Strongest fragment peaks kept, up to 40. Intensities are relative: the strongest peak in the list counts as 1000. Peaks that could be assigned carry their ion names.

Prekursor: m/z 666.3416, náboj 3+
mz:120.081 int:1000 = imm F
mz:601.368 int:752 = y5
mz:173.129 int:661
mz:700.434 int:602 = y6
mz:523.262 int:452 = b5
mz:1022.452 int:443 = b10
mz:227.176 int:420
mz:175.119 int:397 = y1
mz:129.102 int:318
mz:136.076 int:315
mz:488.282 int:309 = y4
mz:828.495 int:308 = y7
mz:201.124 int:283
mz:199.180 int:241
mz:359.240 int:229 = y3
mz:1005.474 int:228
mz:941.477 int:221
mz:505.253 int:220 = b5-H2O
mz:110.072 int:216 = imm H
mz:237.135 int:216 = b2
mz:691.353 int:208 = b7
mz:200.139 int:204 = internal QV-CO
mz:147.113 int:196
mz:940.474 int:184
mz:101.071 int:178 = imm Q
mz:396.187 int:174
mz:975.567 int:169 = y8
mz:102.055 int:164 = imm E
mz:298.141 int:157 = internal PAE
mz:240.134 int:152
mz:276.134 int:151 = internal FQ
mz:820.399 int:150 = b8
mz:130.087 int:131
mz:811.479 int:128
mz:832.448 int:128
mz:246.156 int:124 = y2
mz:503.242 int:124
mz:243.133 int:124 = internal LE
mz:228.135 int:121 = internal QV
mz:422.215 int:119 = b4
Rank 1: HVGQTPAESDFQVLEIAR - 99%
Modified residues: none; Molecular formula: C87H137N25O29; Monoisotopic mass: 1996.0014 Da; Precursor error: +0.8 ppm; Share of listed intensity explained: 64%; Observed mass: 1996.003 Da; Order not fixed by the main ion series: H1-V2, G3-Q4, P6-A7, S9-D10

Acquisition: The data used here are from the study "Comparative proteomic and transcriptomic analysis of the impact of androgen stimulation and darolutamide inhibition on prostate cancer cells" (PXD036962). The biological source of the sample is Homo sapiens. Experimental condition: strain: VCaP; material: prostate cancer cell line. Digestion: trypsin. Peptides were fragmented with HCD and the spectra were recorded on Q Exactive Plus.